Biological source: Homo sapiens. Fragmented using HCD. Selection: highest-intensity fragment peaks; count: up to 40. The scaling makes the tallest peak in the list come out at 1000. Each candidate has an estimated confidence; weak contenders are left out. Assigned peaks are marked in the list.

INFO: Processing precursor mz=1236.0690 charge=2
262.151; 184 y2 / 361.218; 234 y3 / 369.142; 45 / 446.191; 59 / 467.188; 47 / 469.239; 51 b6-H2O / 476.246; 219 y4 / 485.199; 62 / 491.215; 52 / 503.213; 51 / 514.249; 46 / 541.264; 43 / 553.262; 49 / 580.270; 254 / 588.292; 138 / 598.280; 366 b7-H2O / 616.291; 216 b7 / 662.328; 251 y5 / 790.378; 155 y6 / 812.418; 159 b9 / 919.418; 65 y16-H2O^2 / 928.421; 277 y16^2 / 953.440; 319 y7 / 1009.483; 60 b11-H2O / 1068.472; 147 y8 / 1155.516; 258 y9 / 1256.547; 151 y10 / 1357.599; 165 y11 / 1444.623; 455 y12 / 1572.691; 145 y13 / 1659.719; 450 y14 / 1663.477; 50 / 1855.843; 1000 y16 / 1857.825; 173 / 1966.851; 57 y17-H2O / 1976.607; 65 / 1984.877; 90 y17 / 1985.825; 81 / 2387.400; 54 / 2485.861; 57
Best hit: GIGSTAEPVSQSTTSDYQWDVSR
Reliability: almost certain, 99%
PTMs: none
Molecular formula: C104H159N29O41
Calculated mass: 2470.1248 Da
Mass error: -0.6 ppm
Explained intensity: 81%
Backbone bonds with an ion: 15 of 22
Precursor neutral mass: 2470.123 Da